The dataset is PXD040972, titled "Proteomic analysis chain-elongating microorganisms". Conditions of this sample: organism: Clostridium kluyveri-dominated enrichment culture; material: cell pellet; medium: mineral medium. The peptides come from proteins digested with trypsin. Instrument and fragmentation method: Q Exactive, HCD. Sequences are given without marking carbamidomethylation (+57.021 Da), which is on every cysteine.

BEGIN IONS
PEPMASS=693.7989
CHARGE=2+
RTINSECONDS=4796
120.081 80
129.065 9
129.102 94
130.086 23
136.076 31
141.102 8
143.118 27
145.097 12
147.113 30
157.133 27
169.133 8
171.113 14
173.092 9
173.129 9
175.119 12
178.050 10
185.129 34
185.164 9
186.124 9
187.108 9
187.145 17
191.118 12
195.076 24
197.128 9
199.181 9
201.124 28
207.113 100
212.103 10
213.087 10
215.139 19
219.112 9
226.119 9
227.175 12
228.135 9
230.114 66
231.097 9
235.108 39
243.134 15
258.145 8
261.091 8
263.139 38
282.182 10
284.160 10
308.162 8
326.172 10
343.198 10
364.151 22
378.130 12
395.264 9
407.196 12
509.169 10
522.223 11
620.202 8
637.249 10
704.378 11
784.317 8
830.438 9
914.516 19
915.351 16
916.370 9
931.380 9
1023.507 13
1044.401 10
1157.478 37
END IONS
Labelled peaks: 147.113 y1 +K, 407.196 y3 +ME, 522.223 y4 +D, 637.249 y5 +D, 784.317 y6 +F, 915.351 y7 +M, 1044.401 y8 +E, 1157.478 y9 +L, 230.114 b2 +TQ, 343.198 b3 +L, 129.102 y1-H2O, 130.086 y1-NH3, 258.145 y2-H2O, 212.103 b2-H2O, 213.087 b2-NH3, 326.172 b3-NH3, 378.130 FDD internal, 509.169 MFDD internal, 120.081 imm. F
Interpretation: TQLEMFDDMEK [99%]
Modified residues: none; Precursor error: -0.8 ppm; Intensity explained: 39%; Backbone bonds with an ion: 8 of 10; Residues whose order the peaks leave open: T1-Q2, M9-E10